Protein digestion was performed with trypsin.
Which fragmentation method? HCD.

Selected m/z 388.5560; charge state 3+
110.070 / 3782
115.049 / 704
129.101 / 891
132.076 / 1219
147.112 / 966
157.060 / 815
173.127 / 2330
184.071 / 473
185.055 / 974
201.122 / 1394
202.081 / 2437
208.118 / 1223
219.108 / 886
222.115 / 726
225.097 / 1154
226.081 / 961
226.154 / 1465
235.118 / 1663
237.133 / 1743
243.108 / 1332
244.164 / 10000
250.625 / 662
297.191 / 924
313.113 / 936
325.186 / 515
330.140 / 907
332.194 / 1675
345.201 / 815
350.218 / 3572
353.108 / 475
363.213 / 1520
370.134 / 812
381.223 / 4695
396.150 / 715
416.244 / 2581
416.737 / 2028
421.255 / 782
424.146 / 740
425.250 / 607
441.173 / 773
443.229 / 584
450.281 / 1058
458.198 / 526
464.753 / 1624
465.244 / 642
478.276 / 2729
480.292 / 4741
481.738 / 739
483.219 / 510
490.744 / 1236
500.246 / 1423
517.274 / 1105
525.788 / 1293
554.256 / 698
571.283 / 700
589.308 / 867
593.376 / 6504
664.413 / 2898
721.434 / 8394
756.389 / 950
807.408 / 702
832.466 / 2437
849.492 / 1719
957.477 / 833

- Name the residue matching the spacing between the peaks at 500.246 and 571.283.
  The match is alanine (A): gap 71.037, residue mass 71.037.

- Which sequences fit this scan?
  ISNQGALVHPK
Confidence in the match: 99%

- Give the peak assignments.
  147.112: y1 | 244.164: y2 | 381.223: y3 | 480.292: y4 | 593.376: y5 | 297.191: y5 2+ | 664.413: y6 | 721.434: y7 | 849.492: y8 | 425.250: y8 2+ | 525.788: y10 2+ | 201.122: b2 | 500.246: b5 | 571.283: b6 | 129.101: y1-H2O | 226.154: y2-H2O | 363.213: y3-H2O | 832.466: y8-NH3 | 416.737: y8-NH3 2+ | 517.274: y10-NH3 2+ | 483.219: b5-NH3 | 554.256: b6-NH3 | 173.127: a2 | 184.071: internal SN-H2O | 202.081: internal SN | 235.118: internal HP | 237.133: internal VH | 243.108: internal NQ | 330.140: internal SNQ | 350.218: internal LVH | 421.255: internal ALVH | 110.070: imm H

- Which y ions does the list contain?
  y1, y2, y3, y4, y5, y6, y7, y8 and y10.

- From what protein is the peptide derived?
  Eukaryotic translation initiation factor 6 (FGENESH: predicted gene_11.336, A0A061B3S8, Rhodotorula toruloides), residues 155 to 165.

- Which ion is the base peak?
  Ion y2 is the peak at m/z 244.164: the last 2 residues (PK), charge 1+.